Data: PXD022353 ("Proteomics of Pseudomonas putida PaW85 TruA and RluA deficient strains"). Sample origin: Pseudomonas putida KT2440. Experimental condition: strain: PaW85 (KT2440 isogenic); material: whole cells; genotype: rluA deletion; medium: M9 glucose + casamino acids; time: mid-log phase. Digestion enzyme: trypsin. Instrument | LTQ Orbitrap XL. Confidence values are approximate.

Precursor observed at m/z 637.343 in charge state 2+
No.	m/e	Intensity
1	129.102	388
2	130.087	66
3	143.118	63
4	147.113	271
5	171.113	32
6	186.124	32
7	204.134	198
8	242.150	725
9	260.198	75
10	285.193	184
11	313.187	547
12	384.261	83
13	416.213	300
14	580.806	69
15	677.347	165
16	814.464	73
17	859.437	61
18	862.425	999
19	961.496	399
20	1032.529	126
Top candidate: AGLAVGQSTNDLK (60%); else AGLAVGQNTSDLK (35%)
The evidence is split between these peptides.
Peak annotations for the leading candidate:
- y1-H2O, 129.102
- y1-NH3, 130.087
- GL-CO internal, 143.118
- y1, 147.113
- GL internal, 171.113
- b3, 242.150
- y2, 260.198
- a4, 285.193
- b4, 313.187
- y6, 677.347
- y8, 862.425
- y9, 961.496
- y10, 1032.529